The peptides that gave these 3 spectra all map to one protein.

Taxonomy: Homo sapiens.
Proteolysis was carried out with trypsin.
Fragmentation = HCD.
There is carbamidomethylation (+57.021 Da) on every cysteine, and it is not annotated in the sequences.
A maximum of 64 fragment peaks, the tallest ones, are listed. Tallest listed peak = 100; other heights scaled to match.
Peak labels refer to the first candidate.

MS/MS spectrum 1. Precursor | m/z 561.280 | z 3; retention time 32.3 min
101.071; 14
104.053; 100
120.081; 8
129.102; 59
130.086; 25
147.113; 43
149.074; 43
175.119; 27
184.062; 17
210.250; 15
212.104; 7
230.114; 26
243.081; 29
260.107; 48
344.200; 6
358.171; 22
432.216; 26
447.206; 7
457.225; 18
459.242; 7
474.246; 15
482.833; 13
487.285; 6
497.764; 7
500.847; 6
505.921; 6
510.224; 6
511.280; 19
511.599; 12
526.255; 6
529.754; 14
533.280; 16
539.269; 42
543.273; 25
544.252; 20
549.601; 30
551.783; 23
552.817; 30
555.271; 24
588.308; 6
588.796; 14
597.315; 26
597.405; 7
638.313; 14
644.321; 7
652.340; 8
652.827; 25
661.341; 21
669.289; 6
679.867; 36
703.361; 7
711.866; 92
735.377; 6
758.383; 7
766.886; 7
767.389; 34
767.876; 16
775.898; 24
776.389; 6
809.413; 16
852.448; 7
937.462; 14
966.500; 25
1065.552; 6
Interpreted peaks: 147.113 y_1 +K; 510.224 y_4 +M(ox)SE; 638.313 y_5 +K; 852.448 y_7 +TL; 966.500 y_8 +N; 1065.552 y_9 +V; 533.280 y_9^2; 597.315 y_10^2 +Q; 661.341 y_11^2 +Q; 711.866 y_12^2 +T; 775.898 y_13^2 +Q; 260.107 b_2 +MQ; 129.102 y_1-H2O; 130.086 y_1-NH3; 588.308 y_10-H2O^2; 588.796 y_10-NH3^2; 652.340 y_11-H2O^2; 652.827 y_11-NH3^2; 679.867 y_12-CH4SO^2; 703.361 y_12-NH3^2; 766.886 y_13-H2O^2; 767.389 y_13-NH3^2; 243.081 b_2-NH3; 555.271 precursor-H2O^3; 212.104 QT-H2O internal; 230.114 QT internal; 358.171 QTQ internal; 101.071 Imm-Q; 104.053 Imm-M
First choice: MQTQQVNTLKM(ox)SEK
Match confidence: secure
Runners-up: none close

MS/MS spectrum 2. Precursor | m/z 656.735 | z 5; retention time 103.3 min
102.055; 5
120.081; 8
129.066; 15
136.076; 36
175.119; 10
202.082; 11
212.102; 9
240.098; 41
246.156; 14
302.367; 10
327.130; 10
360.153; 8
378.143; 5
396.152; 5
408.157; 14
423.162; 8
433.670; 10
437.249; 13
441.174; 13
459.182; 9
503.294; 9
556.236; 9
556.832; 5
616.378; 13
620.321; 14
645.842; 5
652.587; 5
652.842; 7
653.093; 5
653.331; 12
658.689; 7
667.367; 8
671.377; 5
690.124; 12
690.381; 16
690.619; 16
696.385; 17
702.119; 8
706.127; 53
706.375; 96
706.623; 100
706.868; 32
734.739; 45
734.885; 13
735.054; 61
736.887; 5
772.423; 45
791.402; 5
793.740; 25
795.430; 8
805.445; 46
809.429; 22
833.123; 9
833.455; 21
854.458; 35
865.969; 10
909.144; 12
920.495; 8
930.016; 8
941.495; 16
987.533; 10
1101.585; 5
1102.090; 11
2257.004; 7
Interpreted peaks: 175.119 y_1 +R; 437.249 y_3 +VY; 653.331 y_5 +TD; 667.367 y_11^2; 809.429 y_13^2 +FH; 865.969 y_14^2 +L; 930.016 y_15^2 +K; 987.533 y_16^2 +D; 658.689 y_16^3; 696.385 y_17^3 +I; 1101.585 y_18^2 +D; 772.423 y_19^3 +L; 805.445 y_20^3 +V; 854.458 y_21^3 +M(ox); 459.182 b_4; 556.236 b_5 +P; 240.098 b_2-H2O; 327.130 b_3-H2O; 441.174 b_4-H2O; 102.055 a_1; 408.157 PYM(ox) internal; 120.081 Imm-F; 136.076 Imm-Y; 1102.090 y_18^2 13C
First choice: EQSNPYM(ox)VLDIDKLFHVRPVTQTDVYR
Match confidence: secure
Runners-up: none close

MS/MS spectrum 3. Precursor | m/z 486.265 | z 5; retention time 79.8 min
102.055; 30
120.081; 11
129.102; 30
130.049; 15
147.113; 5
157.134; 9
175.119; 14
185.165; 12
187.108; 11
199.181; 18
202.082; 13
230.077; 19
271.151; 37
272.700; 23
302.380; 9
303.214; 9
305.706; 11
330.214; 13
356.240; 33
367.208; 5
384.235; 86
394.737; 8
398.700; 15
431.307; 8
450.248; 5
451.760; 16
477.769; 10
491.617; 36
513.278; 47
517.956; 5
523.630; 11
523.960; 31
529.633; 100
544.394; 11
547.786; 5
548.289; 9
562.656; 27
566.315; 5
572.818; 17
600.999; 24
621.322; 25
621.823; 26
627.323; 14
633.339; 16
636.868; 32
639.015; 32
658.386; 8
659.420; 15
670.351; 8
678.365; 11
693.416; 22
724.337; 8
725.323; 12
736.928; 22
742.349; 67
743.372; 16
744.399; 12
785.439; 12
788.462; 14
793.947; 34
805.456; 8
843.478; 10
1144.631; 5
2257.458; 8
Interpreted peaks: 175.119 y_1 +R; 303.214 y_2 +K; 431.307 y_3 +K; 544.394 y_4 +L; 272.700 y_4^2; 659.420 y_5 +D; 330.214 y_5^2; 788.462 y_6 +E; 394.737 y_6^2; 1144.631 y_9 +DQL; 572.818 y_9^2; 636.868 y_10^2 +K; 693.416 y_11^2 +L; 736.928 y_12^2 +S; 491.617 y_12^3; 793.947 y_13^2 +N; 529.633 y_13^3; 843.478 y_14^2 +V; 562.656 y_14^3; 600.999 y_15^3 +D; 639.015 y_16^3 +N; 271.151 b_2 +RN; 384.235 b_3 +L; 513.278 b_4 +E; 627.323 b_5 +N; 742.349 b_6 +D; 785.439 y_13-NH3^2; 367.208 b_3-NH3; 724.337 b_6-H2O; 725.323 b_6-NH3; 633.339 b_11-H2O^2; 356.240 a_3; 202.082 NS internal; 230.077 ND internal; 102.055 Imm-E
First choice: RNLENDVNSLKDQLEDLKKR
Match confidence: secure
Runners-up: none close

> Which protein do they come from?
Rho-associated protein kinase 2 (ROCK2, O75116).

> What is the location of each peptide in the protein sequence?
RNLENDVNSLKDQLEDLKKR (527-546), MQTQQVNTLKMSEK (812-825), EQSNPYMVLDIDKLFHVRPVTQTDVYR (1192-1218).

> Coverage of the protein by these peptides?
Of the 1388 residues in the protein, the peptides cover 61, or 4%.